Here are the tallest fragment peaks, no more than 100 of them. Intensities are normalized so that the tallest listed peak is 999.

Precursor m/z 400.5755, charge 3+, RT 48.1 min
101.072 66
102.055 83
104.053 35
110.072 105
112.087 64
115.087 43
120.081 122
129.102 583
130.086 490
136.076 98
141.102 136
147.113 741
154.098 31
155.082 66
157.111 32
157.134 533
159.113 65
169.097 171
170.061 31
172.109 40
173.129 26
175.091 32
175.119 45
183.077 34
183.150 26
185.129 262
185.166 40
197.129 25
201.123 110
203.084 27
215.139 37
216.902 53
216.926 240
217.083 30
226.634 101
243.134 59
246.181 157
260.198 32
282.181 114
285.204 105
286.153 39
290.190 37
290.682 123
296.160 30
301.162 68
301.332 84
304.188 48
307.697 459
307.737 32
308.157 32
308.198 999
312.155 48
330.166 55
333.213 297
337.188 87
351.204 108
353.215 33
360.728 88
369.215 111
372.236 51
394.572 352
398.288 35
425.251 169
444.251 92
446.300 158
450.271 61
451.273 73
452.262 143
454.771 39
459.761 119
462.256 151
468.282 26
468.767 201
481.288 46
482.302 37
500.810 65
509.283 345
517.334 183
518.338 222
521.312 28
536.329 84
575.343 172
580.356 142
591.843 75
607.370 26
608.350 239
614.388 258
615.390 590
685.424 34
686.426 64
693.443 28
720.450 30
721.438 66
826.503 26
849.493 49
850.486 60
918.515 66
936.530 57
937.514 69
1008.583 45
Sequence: QALRGVLESVK - 0.99
Mods: none; Calculated monoisotopic mass: 1198.7034 Da; Bonds covered: 7 of 10; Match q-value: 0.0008; Protein: Rho GTPase-activating protein 5 (Arhgap5, P97393); Location: 748-758; Measured neutral mass: 1198.705 Da; Stretches of unproven order: L3-V6
Assignments:
ion	m/z
a1	101.072
Imm-E	102.055
Imm-R-NH3	112.087
y1-H2O	129.102
y1-NH3	130.086
y1	147.113
a2	172.109
b2-NH3	183.077
b4-NH3 2+	226.634
y2	246.181
b3-NH3	296.160
b6-H2O 2+	304.188
internal LES-H2O	312.155
internal LES	330.166
y3	333.213
b7-H2O 2+	360.728
precursor-H2O 3+	394.572
b8-H2O 2+	425.251
b4-H2O	451.273
b4-NH3	452.262
y4	462.256
b9-H2O 2+	468.767
y9 2+	500.810
b5-NH3	509.283
y10 2+	536.329
y5	575.343
b6-H2O	607.370
b6-NH3	608.350
b7-H2O	720.450
b7-NH3	721.438
b8-H2O	849.493
b8-NH3	850.486
b9-H2O	936.530
b9-NH3	937.514
Probably mixed in: LAPALSVK, charge 2, m/z 399.76; its peaks: b2 185.129, b3 282.181, b4 353.215, y4 446.300, y5 517.334, y6 614.388, y7 685.424

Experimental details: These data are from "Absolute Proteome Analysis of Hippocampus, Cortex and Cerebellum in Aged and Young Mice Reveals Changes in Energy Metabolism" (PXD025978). Organism of origin: Mus musculus. Experimental condition: strain: C57BL/10J; extract: SDS lysate, MED FASP LysC and trypsin digest. The proteins underwent trypsin digestion. Fragmentation was carried out by HCD, with Q Exactive HF as the instrument.